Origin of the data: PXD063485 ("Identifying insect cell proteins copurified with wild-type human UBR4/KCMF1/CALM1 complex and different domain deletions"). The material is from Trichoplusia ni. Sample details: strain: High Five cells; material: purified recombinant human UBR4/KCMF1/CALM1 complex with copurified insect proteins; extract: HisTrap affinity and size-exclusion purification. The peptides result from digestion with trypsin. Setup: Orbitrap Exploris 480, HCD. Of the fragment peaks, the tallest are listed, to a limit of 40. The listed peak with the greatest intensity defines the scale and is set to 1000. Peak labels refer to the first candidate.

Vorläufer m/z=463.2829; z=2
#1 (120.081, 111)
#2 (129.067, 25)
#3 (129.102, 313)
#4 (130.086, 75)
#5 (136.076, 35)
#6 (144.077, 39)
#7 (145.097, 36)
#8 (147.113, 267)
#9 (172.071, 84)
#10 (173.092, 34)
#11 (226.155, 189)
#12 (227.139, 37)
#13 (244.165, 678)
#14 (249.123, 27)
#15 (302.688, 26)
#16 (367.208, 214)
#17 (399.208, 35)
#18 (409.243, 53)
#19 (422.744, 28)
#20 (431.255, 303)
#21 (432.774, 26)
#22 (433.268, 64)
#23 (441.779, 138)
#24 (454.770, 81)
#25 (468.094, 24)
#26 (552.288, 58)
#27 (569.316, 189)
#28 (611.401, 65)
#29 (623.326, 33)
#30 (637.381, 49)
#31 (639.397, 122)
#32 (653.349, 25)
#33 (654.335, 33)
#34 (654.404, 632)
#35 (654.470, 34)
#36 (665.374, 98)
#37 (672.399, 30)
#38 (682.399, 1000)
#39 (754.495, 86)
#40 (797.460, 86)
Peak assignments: y1 = 147.113, y2 = 244.165, y7 = 754.495, b1 = 172.071, b5 = 569.316, b6 = 682.399, y1-H2O = 129.102, y1-NH3 = 130.086, y2-H2O = 226.155, y2-NH3 = 227.139, b5-NH3 = 552.288, b6-NH3 = 665.374, a1 = 144.077, a6 = 654.404, precursor-NH3++ = 454.770, int(AG) = 129.067
Match: [Carbamyl]-QLRAGLPK (confidence 0.85); else anything else (confidence 0.15)
Modifications: carbamylation on the N-terminus
Elemental formula: C40H72N14O11
Monoisotopic mass: 924.5505 Da
Mass error: +0.8 ppm
Intensity explained: 70%
Bond coverage: 4 of 7
Protein's organism: Trichoplusia ni
Order not fixed by the main ion series: L2-G5